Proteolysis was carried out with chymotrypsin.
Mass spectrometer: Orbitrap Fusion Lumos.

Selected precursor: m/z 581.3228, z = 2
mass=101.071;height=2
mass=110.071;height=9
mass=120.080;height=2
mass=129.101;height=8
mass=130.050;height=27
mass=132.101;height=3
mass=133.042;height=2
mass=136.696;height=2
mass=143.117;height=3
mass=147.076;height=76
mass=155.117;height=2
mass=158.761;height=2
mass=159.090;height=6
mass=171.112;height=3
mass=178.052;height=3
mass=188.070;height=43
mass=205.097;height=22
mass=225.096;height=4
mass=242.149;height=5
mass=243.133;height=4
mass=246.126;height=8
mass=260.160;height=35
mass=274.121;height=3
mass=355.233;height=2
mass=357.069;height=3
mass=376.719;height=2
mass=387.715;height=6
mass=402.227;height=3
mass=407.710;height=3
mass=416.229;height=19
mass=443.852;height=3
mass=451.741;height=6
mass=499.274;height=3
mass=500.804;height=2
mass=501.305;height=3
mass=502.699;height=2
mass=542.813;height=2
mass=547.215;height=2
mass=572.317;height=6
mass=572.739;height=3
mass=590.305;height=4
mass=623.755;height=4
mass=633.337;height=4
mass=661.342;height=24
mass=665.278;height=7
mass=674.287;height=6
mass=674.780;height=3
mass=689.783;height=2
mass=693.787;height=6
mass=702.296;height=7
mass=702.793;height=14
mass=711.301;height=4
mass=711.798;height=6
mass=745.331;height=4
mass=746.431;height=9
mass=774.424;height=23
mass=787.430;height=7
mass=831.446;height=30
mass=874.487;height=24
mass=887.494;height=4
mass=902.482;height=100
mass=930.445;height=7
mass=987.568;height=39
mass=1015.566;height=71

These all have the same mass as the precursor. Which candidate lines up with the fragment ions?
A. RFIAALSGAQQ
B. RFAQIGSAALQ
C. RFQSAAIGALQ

The answer is C.

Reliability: 99%
Ion assignments: imm. Q (101.071), imm. F (120.080), y_1-NH3 (130.050), internal-IG-CO (143.117), y_1 (147.076), internal-IG (171.112), y_2-H2O (242.149), y_2-NH3 (243.133), y_2 (260.160), internal-IGAL (355.233), b_7++ (387.715), b_8-NH3++ (407.710), b_8++ (416.229), b_9++ (451.741), y_5 (501.305), precursor-H2O++ (572.317), b_5 (590.305), b_6 (661.342), a_7 (746.431), b_7 (774.424), b_8 (831.446), a_9 (874.487), b_9 (902.482), a_10 (987.568), b_10 (1015.566)